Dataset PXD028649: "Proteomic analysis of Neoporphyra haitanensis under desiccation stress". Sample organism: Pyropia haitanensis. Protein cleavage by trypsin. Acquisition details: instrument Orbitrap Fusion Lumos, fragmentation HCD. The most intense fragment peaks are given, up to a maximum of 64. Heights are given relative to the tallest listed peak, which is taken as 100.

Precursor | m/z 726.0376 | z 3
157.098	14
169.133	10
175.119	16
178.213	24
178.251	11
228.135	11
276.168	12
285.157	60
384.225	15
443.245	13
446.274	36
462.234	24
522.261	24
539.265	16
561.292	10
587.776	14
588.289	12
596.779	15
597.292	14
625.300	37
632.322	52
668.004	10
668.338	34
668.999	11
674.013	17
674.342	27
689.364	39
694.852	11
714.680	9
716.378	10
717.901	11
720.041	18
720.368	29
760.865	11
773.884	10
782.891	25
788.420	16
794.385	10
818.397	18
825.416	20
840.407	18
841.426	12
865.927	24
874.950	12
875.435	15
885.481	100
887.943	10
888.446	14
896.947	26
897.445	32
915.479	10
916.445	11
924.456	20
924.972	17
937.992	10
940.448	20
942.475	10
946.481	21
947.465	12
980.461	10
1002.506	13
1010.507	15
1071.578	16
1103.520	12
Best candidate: GVQVLDTGSPISVPVGADTLGR with a calcium ion in place of two protons (+37.947 Da) (unlocalised)
Chance of being right: 90%
Source protein: ATP synthase subunit beta, chloroplastic (atpB, M9PRR3); Protein positions: 71-92; Measured neutral mass: 2175.091 Da
Annotated peaks:
- b2, 157.098
- y1, 175.119
- VGA internal, 228.135
- b3, 285.157
- b4, 384.225
- y9^2+, 443.245
- y4, 446.274
- y7, 689.364
- parent-18^3+, 720.041
- parent-17^3+, 720.368
- y8, 788.420
- y17^2+, 840.407
- y9, 885.481
- y18-18^2+, 887.943
- y18-18^2+ 13C, 888.446
- y18^2+, 896.947
- y18^2+ 13C, 897.445
- y19^2+, 946.481
- y20^2+, 1010.507
- y11, 1071.578